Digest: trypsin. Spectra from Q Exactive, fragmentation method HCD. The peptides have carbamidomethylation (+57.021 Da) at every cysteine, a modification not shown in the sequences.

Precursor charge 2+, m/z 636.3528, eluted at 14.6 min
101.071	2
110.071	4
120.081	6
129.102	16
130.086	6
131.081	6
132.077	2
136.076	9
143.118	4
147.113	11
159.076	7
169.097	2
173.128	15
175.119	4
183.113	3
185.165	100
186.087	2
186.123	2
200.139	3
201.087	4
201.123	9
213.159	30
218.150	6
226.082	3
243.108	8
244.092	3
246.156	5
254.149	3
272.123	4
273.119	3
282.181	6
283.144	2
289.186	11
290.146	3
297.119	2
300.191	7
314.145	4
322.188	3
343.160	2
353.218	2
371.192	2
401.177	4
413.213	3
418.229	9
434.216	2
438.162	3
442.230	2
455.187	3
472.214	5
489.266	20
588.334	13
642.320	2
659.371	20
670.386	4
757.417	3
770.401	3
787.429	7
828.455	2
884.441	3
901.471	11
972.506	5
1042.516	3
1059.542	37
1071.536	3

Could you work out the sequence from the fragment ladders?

For precursor m/z 636.3528 and charge 2+: neutral mass 1270.691 Da.

Start at 19.018 (water plus a proton) and follow the y series from the C-terminus:
y1 147.113: +128.095 = K
y2 218.150: +71.037 = A
y3 289.186: +71.036 = A
y4 418.229: +129.043 = E
y5 489.266: +71.037 = A
y6 588.334: +99.068 = V
y7 659.371: +71.037 = A
y8 787.429: +128.058 = Q
y9 901.471: +114.042 = N
y10 972.506: +71.035 = A
y11 1059.542: +87.036 = S
From the final y ion to the full peptide (MH+): 212.16 = maybe L/I + V; order not shown

b ladder as read from the N-terminus, with a proton (1.007) as the base:
b2 213.159: +212.152 = maybe L/I + V; order not shown
b3 300.191: +87.032 = S

From these steps alone: <212.152>SANQAVAEAAK.

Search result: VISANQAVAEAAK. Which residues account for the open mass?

The gap of 212.152 is VI, calculated 212.152.
Whole peptide: calculated 1270.688 Da, measured 1270.691.

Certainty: 0.99
Assigned peaks:
imm Q: 101.071
y1-H2O: 129.102
y1-NH3: 130.086
internal SA-CO: 131.081
y1: 147.113
internal SA: 159.076
a2: 185.165
internal AN: 186.087
y2-H2O: 200.139
internal AE: 201.087
y2-NH3: 201.123
b2: 213.159
y2: 218.150
internal NQ: 243.108
internal AEA: 272.123
internal SAN: 273.119
b3-H2O: 282.181
y3: 289.186
b3: 300.191
internal ANQ: 314.145
internal AEAA: 343.160
b4-H2O: 353.218
internal AVAE: 371.192
internal SANQ: 401.177
internal NQAV: 413.213
y4: 418.229
y9-H2O 2+: 442.230
y5: 489.266
y6: 588.334
y7: 659.371
y8-NH3: 770.401
y8: 787.429
y9-NH3: 884.441
y9: 901.471
y10: 972.506
y11-NH3: 1042.516
y11: 1059.542